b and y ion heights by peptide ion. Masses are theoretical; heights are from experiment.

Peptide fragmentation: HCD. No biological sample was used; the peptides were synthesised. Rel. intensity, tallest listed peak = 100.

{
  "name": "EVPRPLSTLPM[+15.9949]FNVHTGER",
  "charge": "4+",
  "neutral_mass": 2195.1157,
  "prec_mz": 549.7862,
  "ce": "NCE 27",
  "masses": [175.12,181.10,229.12,300.15,326.17,361.18,401.86,406.70,439.55,462.23,480.24,553.76,599.29,602.28,624.32,656.68,658.82,698.36,752.86,812.40,857.93,880.49,959.47,984.51,993.57,1106.50,1203.56],
  "heights": [2,1,7,1,2,3,31,1,2,3,2,5,6,100,1,62,3,2,1,3,1,5,5,1,2,1,1],
  "annotation": ["y1+","y3++","b2+","y5++","b3+","y3+","y10+++","y7++","y11+++","y4+","y8++","y9++","y5+","y10++","y16+++","y17+++","y11++","y6+","y13++","y7+","y15++","b8+","y8+","y17++","b9+","y9+","y10+"]
}

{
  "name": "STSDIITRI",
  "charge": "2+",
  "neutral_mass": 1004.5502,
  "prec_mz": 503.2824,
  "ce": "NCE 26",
  "masses": [132.10,189.09,276.12,288.20,308.21,389.25,391.15,409.24,437.74,459.77,502.33,504.23,615.42,617.31,718.36,730.45,817.48,874.46,918.53],
  "heights": [2,38,1,5,3,27,18,3,3,2,65,8,28,2,1,27,100,2,2],
  "annotation": ["y1+","b2+","b3+","y2+","y5++","y3+","b4+","y7++","b8++","y8++","y4+","b5+","y5+","b6+","b7+","y6+","y7+","b8+","y8+"]
}

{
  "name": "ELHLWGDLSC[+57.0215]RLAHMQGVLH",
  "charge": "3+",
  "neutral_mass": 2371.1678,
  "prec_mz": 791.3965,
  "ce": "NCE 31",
  "masses": [156.08,243.13,269.16,380.19,425.25,493.28,553.31,661.33,679.36,684.35,704.85,761.39,818.91,821.41,844.92,847.42,851.40,940.46,964.49,974.47,997.00,1002.98,1052.51,1065.53,1109.06],
  "heights": [100,4,36,100,10,41,2,8,9,12,3,18,6,7,4,39,3,82,3,4,38,7,17,8,13],
  "annotation": ["y1+","b2+","y2+","b3+","y4+","b4+","y5+","y11++","b5+","y6+","y12++","y13++","y14++","y7+","b14++","y15++","b7+","y16++","b8+","b16++","y17++","b17++","b18++","y18++","b19++"]
}

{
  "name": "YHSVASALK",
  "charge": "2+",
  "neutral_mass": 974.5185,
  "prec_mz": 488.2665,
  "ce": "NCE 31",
  "masses": [147.11,260.20,301.13,323.15,331.23,358.67,388.16,406.73,418.27,487.23,489.30,558.27,588.37,645.30,675.40,716.34,812.46,829.42],
  "heights": [28,14,100,1,6,1,9,74,7,1,11,3,11,2,79,7,4,2],
  "annotation": ["y1+","y2+","b2+","b6++","y3+","b7++","b3+","y8++","y4+","b4+","y5+","b5+","y6+","b6+","y7+","b7+","y8+","b8+"]
}

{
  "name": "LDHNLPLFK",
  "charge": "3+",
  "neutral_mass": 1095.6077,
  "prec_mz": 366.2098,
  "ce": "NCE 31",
  "masses": [147.11,240.61,252.66,294.18,366.18,366.23,407.27,434.76,480.22,492.27,504.32,593.30,731.45],
  "heights": [63,11,29,100,85,6,36,14,94,11,77,23,9],
  "annotation": ["y1+","b4++","y4++","y2+","b3+","y6++","y3+","y7++","b4+","y8++","y4+","b5+","y6+"]
}

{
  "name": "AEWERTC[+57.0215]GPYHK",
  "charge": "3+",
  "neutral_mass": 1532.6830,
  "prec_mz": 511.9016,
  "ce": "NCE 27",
  "masses": [147.11,201.09,284.17,301.16,336.66,387.17,509.75,544.29,574.27,601.31,667.31,694.30,731.83,761.34],
  "heights": [2,18,1,1,1,1,6,1,13,3,100,1,11,1],
  "annotation": ["y1+","b2+","y2+","y5++","b5++","b3+","y8++","y4+","y9++","y5+","y10++","b11++","y11++","y6+"]
}

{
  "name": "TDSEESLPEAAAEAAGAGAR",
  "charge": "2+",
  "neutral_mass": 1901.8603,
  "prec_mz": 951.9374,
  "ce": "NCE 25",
  "masses": [175.12,217.08,246.16,303.18,304.11,374.21,431.24,433.16,502.27,562.20,571.28,573.31,627.83,649.23,702.35,762.32,773.39,844.43,859.37,915.46,1044.51,1059.45,1130.48,1141.56,1254.64,1341.68,1470.72],
  "heights": [1,2,1,2,1,1,3,2,3,3,2,3,1,5,2,10,5,6,1,5,2,1,1,100,6,8,2],
  "annotation": ["y1+","b2+","y2+","y3+","b3+","y4+","y5+","b4+","y6+","b5+","y13++","y7+","y14++","b6+","y8+","b7+","y9+","y10+","b8+","y11+","y12+","b10+","b11+","y13+","y14+","y15+","y16+"]
}

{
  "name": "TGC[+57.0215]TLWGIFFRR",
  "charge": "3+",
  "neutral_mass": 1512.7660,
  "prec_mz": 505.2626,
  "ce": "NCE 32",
  "masses": [159.08,175.12,313.18,319.11,398.23,491.27,547.82,598.34,670.33,678.36,706.87,795.46,981.54],
  "heights": [18,19,4,8,16,56,51,100,5,92,83,3,4],
  "annotation": ["b2+","y1+","y4++","b3+","y6++","y7++","y8++","y9++","b11++","y10++","y11++","y6+","y7+"]
}

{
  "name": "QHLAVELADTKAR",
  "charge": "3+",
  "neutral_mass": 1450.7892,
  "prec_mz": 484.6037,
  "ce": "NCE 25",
  "masses": [175.12,187.63,238.15,246.16,266.12,295.67,331.19,339.68,374.25,379.21,387.73,396.22,450.25,452.25,475.30,501.78,537.30,549.31,590.33,593.84,661.36,662.37,678.36,774.45,791.44,903.49,977.51,1002.56],
  "heights": [4,1,53,10,13,17,29,4,11,8,45,5,6,24,26,31,73,7,73,100,93,30,24,31,8,15,4,1],
  "annotation": ["y1+","y3++","y4++","y2+","b2+","y5++","y6++","b6++","y3+","b3+","y7++","b7++","b4+","y8++","y4+","y9++","y10++","b5+","y5+","y11++","y6+","y12++","b6+","y7+","b7+","y8+","b9+","y9+"]
}

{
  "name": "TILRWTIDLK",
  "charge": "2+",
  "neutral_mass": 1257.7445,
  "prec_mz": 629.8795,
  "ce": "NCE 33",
  "masses": [147.11,215.14,260.20,328.22,375.22,386.23,466.27,484.32,488.31,500.28,522.81,556.83,579.36,589.36,670.40,771.45,775.43,884.54,931.54,999.56,1044.62,1112.65],
  "heights": [36,8,77,1,9,1,1,5,2,3,2,1,1,1,2,5,2,7,1,100,5,13],
  "annotation": ["y1+","b2+","y2+","b3+","y3+","b6++","y7++","b4+","y4+","b8++","y8++","b9++","y9++","y5+","b5+","b6+","y6+","b7+","y7+","b8+","y8+","b9+"]
}

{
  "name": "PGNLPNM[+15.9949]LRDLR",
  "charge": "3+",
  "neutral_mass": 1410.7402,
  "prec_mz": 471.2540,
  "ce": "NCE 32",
  "masses": [155.08,175.12,269.12,280.17,288.20,382.21,467.25,515.78,562.78,572.32,593.30,629.34,657.85],
  "heights": [23,16,44,2,100,9,6,47,8,8,4,17,48],
  "annotation": ["b2+","y1+","b3+","y4++","y2+","b4+","y7++","y8++","b10++","y9++","b6+","y10++","y11++"]
}

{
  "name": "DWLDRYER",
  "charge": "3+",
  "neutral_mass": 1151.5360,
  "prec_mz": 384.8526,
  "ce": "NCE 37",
  "masses": [175.12,302.11,304.16,312.17,369.68,426.22,467.22,519.26],
  "heights": [96,6,14,74,23,100,42,6],
  "annotation": ["y1+","b2+","y2+","y4++","y5++","y6++","y3+","y7++"]
}